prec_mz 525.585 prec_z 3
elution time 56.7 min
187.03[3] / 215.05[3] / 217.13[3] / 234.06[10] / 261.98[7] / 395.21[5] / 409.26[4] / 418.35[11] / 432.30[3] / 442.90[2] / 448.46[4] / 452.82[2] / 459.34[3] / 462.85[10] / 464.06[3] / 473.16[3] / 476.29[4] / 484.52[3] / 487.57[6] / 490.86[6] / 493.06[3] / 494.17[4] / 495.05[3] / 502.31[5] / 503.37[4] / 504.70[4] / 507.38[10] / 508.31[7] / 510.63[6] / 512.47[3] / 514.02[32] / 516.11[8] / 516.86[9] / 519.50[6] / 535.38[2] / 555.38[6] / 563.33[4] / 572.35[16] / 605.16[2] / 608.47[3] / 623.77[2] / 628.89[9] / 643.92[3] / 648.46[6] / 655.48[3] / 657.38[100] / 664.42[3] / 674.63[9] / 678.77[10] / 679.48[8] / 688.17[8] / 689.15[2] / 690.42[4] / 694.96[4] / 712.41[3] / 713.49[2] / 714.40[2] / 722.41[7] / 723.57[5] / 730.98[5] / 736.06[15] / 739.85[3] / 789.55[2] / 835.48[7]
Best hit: NFGLTDHQVDVSDK
Confidence in the match: almost certain, 99%
Modifications: none
Chemical formula: C67H103N19O25
Calculated mass: 1573.7372 Da
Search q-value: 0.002
Protein match: Teichoic acid biosynthesis protein B (tagB, A0A0H3K6K9)
Residues: 128-141
Residues whose order the peaks leave open: N1-G3, T5-K14
Ions assigned: y12^2 or b12^2 (657.38), y10^2 (572.35), a2 (234.06), y11^2 (628.89)

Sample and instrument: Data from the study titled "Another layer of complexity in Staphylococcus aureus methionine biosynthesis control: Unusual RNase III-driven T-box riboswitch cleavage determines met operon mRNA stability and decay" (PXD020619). The origin of the sample is Staphylococcus aureus subsp. aureus str. Newman. Sample details: strain: Newman; material: cells; medium: chemically defined medium without methionine; treatment: methionine addition after methionine deprivation; dose: 10 mM methionine; time: 240 min after methionine addition; method: Orbitrap Elite, label-free. Digest: trypsin. Acquired with CID fragmentation. Expect fragment mass errors of up to 0.5 m/z.